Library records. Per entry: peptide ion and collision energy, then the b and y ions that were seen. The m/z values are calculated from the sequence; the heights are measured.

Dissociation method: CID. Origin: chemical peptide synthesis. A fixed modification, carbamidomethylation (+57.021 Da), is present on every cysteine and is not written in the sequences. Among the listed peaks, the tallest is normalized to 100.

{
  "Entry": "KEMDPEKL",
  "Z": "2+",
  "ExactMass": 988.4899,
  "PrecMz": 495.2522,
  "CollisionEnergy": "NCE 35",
  "m_z": [243.650,258.145,260.197,389.239,429.705,486.292,504.212,601.319,730.308,732.360,858.403,861.402],
  "y": [2,2,7,4,4,100,39,3,28,9,6,18],
  "ion": ["y4(2+)","b2","y2","y3","b7(2+)","y4","b4","y5","b6","y6","b7","y7"]
}

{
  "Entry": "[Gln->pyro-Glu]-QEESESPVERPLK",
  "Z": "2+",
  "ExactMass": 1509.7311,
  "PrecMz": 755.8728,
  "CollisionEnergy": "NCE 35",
  "m_z": [241.082,357.250,370.124,419.761,457.157,463.277,513.351,527.798,571.314,586.199,626.278,635.836,642.393,673.231,741.462,838.515,869.352,925.547,998.395,1054.589,1141.621,1154.496,1364.633],
  "y": [7,8,6,8,9,20,29,2,20,3,5,10,20,12,9,100,3,56,1,6,3,17,12],
  "ion": ["b2","y3","b3","y7(2+)","b4","y8(2+)","y4","y9(2+)","y10(2+)","b5","b11(2+)","y11(2+)","y5","b6","y6","y7","b8","y8","b9","y9","y10","b10","b12"]
}

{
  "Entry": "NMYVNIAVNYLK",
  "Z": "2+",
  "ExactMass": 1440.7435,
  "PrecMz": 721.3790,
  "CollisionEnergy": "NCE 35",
  "m_z": [246.091,260.197,409.154,410.750,423.260,508.222,517.306,537.303,598.837,622.265,636.372,664.358,707.409,735.349,806.387,820.493,905.455,934.536,1019.498,1033.604,1182.561,1196.667,1295.645],
  "y": [12,4,64,3,11,21,3,42,17,8,29,18,100,23,12,17,20,71,10,63,8,61,12],
  "ion": ["b2","y2","b3","y7(2+)","y3","b4","y9(2+)","y4","y10(2+)","b5","y5","y11(2+)","y6","b6","b7","y7","b8","y8","b9","y9","b10","y10","b11"]
}

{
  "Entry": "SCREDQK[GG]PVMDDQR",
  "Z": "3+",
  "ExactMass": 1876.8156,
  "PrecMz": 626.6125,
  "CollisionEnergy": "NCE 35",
  "m_z": [248.070,303.178,404.171,418.204,430.700,509.722,533.231,551.769,558.249,607.783,615.798,648.241,664.272,673.312,730.816,763.340,776.299,788.330,815.884,852.359,860.393,1018.437],
  "y": [1,39,2,5,34,70,19,11,16,31,7,19,35,9,9,10,23,33,4,2,100,26],
  "ion": ["b2","y2","b3","y3","y7(2+)","b7(2+)","y4","y8(2+)","b8(2+)","b9(2+)","y9(2+)","b5","y5","y10(2+)","b11(2+)","y6","b6","b12(2+)","y12(2+)","b13(2+)","y7","b7"]
}

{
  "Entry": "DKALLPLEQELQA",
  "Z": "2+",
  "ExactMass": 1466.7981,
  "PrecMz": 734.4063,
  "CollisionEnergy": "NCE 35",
  "m_z": [218.114,244.129,331.198,428.250,541.334,588.299,625.853,638.387,676.893,689.882,717.341,751.471,880.514,927.478,1008.572,1040.562,1137.615,1153.646,1224.683,1250.699],
  "y": [1,1,3,6,56,5,2,2,3,20,5,4,6,100,4,17,4,2,4,12],
  "ion": ["y2","b2","y3","b4","b5","y5","b11(2+)","b6","y12(2+)","b12(2+)","y6","b7","b8","y8","b9","y9","b10","y10","y11","b11"]
}

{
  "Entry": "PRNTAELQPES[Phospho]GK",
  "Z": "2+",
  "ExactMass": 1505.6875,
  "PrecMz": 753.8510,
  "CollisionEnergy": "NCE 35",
  "m_z": [500.175,597.228,669.331,705.325,725.287,782.416,910.474,1136.569],
  "y": [1,6,2,100,15,3,13,1],
  "ion": ["y4","y5","b6","y12(2+)","y6","b7","b8","b10"]
}

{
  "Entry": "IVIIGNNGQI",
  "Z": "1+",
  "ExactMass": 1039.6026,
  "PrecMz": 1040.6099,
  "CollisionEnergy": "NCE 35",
  "m_z": [326.244,439.328,496.349,545.268,602.289,610.392,715.373,724.435,781.457,828.457,909.515,927.526],
  "y": [3,4,2,7,49,9,79,17,17,70,100,8],
  "ion": ["b3","b4","b5","y5","y6","b6","y7","b7","b8","y8","b9","y9"]
}

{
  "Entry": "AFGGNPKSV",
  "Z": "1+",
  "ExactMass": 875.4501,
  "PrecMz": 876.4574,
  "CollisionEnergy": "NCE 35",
  "m_z": [333.213,430.266,447.199,544.309,601.330,658.352,672.346,759.378,805.420],
  "y": [4,100,17,17,10,37,41,76,5],
  "ion": ["y3","y4","b5","y5","y6","y7","b7","b8","y8"]
}